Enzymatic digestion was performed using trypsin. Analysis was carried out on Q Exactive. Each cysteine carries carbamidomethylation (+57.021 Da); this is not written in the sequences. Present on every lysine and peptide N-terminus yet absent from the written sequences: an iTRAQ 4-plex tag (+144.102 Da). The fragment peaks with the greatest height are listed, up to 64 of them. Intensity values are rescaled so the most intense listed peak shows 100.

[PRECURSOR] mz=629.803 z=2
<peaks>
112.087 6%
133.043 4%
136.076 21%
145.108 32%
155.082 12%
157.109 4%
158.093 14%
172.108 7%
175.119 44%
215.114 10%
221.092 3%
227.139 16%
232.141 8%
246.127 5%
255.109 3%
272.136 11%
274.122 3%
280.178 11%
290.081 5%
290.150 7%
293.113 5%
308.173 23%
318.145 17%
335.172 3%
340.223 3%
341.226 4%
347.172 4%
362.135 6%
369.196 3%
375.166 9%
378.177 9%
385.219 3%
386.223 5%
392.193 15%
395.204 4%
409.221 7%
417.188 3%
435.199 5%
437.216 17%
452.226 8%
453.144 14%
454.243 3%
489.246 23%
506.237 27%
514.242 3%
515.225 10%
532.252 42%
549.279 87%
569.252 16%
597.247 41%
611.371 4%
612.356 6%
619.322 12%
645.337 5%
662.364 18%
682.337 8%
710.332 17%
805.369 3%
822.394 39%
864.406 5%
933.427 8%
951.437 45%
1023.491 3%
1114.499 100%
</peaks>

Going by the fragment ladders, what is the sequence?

The neutral mass calculated from the precursor m/z 629.803 and charge 2+ is 1257.591 Da.

y ladder (C-terminus first), start = water + proton (19.018):
y1 175.119: +156.101 = R
y2 232.141: +57.022 = G
y3 395.204: +163.063 = Y
y4 452.226: +57.022 = G
y5 549.279: +97.053 = P
y6 662.364: +113.085 = L/I
y7 822.394: +160.030 = C(+57.02)
y8 951.437: +129.043 = E
MH+ - last y ion: 307.16 = Y with the terminal +144.10

b-ion series, N-terminus onward, starting at 1.007 (a proton):
b1 308.173: +307.166 = Y with the terminal +144.10
b2 437.216: +129.043 = E
b3 597.247: +160.031 = C(+57.02)
b4 710.332: +113.085 = L/I
b6 864.406: +154.074 = a mass that would fit G + P
The gap from the last b ion to the whole peptide (MH+, less water) is 376.18, which corresponds to a gap, left open

Assigned peptide YECLPGYGR, theoretical mass 1257.593 Da. Caveat: nothing in these steps tells L from I.

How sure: secure
Fragment assignments:
175.12 y1
232.14 y2
395.20 y3
452.23 y4
549.28 y5
662.36 y6
822.39 y7
951.44 y8
308.17 b1
437.22 b2
597.25 b3
710.33 b4
864.41 b6
157.11 y1-H2O
158.09 y1-NH3
215.11 y2-NH3
378.18 y3-NH3
435.20 y4-NH3
532.25 y5-NH3
645.34 y6-NH3
805.37 y7-NH3
933.43 y8-H2O
280.18 a1
409.22 a2
569.25 a3
682.34 a4
155.08 internal-PG
221.09 internal-GY
246.13 internal-CL-CO
274.12 internal-CL
290.08 internal-EC
318.15 internal-PGY
375.17 internal-PGYG
112.09 imm. R-NH3
133.04 imm. C(cam)
136.08 imm. Y
145.11 tag ion